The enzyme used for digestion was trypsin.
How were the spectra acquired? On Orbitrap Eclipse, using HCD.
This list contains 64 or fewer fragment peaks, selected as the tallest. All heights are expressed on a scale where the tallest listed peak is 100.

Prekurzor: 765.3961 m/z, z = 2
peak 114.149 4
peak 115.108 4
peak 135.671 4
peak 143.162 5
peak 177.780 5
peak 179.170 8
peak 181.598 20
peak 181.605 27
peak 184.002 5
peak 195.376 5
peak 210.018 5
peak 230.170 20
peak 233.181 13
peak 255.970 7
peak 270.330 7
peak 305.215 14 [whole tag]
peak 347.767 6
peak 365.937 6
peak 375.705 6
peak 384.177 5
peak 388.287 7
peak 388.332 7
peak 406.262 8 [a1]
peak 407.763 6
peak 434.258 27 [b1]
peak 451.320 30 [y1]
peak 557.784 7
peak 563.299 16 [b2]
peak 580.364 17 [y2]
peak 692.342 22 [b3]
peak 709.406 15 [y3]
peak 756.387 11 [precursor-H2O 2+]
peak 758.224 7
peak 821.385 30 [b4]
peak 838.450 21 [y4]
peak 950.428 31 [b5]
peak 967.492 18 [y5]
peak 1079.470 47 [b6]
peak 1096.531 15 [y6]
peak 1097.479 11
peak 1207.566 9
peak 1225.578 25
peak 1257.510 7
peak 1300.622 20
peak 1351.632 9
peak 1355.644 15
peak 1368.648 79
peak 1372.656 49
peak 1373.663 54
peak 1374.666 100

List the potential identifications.
[TMTpro]-EEEEEEK[TMTpro] (confident, 99%)

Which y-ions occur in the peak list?
y1, y2, y3, y4, y5 and y6.

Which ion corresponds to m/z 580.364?
It is y2 at m/z 580.364: the last 2 residues (EK), charge 1+.

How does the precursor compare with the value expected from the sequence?
Taking 765.3950 as the calculated m/z, the error equals +1.5 ppm.

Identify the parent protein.
Coiled-coil domain-containing protein 43 (Ccdc43, Q9CR29), residues 48 to 54 (not unique: other genes encoding it, 51).